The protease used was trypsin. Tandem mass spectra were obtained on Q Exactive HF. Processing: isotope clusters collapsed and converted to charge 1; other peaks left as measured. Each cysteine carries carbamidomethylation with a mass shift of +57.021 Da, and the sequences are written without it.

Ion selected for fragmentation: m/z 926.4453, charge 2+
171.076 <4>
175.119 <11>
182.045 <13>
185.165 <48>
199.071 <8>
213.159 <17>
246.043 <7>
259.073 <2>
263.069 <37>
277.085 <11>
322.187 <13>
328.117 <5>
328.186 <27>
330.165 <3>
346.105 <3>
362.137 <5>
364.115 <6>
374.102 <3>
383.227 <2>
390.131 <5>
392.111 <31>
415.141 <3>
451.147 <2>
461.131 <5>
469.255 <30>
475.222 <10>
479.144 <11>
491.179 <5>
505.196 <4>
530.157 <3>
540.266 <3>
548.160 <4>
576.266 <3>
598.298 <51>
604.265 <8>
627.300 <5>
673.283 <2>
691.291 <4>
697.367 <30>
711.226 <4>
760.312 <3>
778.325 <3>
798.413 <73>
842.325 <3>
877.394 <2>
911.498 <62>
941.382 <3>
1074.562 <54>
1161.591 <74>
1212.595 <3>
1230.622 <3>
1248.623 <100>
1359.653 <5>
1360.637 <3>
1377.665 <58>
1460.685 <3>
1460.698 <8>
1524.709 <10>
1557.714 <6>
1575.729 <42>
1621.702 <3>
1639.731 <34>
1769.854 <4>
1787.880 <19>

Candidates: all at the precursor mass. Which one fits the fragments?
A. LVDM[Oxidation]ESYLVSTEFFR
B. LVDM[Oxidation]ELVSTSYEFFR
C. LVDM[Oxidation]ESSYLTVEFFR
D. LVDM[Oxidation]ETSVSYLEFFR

C
Match counts for b and y ions: 14 for A, 12 for B, 20 for C and 12 for D.

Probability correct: 0.99
Ions assigned: y10 at 1248.623, y9 at 1161.591, y6 at 798.413, y7 at 911.498, y11 at 1377.665, y8 at 1074.562, y4 at 598.298, a2 at 185.165, y13-CH4SO at 1575.729, internal DM[Oxidation] at 263.069, y13 at 1639.731, internal DM[Oxidation]E at 392.111, y5 at 697.367, y3 at 469.255, b3 at 328.186, b2 at 213.159, y2 at 322.187, internal DM[Oxidation]ES at 479.144, internal M[Oxidation]E at 277.085, y1 at 175.119, b4 at 475.222, y12 at 1524.709, b5 at 604.265, y12-CH4SO at 1460.698, internal M[Oxidation]ES at 364.115, internal VDM[Oxidation] at 362.137, y11-H2O at 1359.653, internal VDM[Oxidation]E at 491.179, b6-CH4SO at 627.300, b6 at 691.291, b5-CH4SO at 540.266, internal DM[Oxidation]E-H2O at 374.102, b7 at 778.325, y10-H2O at 1230.622, a5 at 576.266, b7-H2O at 760.312, internal M[Oxidation]ES-H2O at 346.105, internal TVE at 330.165, y11-NH3 at 1360.637, b8 at 941.382, internal M[Oxidation]E-H2O at 259.073, b6-H2O at 673.283, internal M[Oxidation]ESS at 451.147, b8-CH4SO at 877.394